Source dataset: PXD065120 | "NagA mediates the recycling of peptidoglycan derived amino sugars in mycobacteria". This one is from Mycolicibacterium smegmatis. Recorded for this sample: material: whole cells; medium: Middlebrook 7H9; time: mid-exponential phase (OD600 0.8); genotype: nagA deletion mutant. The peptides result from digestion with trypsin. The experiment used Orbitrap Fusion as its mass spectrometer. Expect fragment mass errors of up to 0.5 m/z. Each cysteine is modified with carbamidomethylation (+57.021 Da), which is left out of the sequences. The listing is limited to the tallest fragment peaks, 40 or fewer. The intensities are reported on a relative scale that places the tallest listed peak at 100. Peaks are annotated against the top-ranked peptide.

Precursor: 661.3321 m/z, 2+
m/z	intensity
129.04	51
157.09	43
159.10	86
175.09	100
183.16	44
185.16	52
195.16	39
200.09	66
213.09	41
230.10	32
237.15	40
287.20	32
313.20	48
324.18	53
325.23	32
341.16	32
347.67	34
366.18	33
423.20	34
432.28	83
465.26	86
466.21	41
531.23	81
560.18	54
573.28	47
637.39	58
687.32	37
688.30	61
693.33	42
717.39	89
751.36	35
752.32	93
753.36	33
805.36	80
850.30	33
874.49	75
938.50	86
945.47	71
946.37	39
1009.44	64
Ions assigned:
- a2 or y1-H2O, 157.09
- immonium W, 159.10
- y1, 175.09
- b2, 185.16
- b3, 313.20
- b4-H2O, 366.18
- y3, 423.20
- y5, 637.39
- y6, 752.32
- y6 iso1, 753.36
- y7, 938.50
- y8, 1009.44
Putative peptide: IAQAWDTLM(+15.99)TR [almost certain]
PTMs: oxidation on M9; Calculated mass: 1320.6496 Da; Precursor error: +0.0 ppm; Species: Mycolicibacterium smegmatis; Stretches of unproven order: I1-A2, T7-L8, M9-T10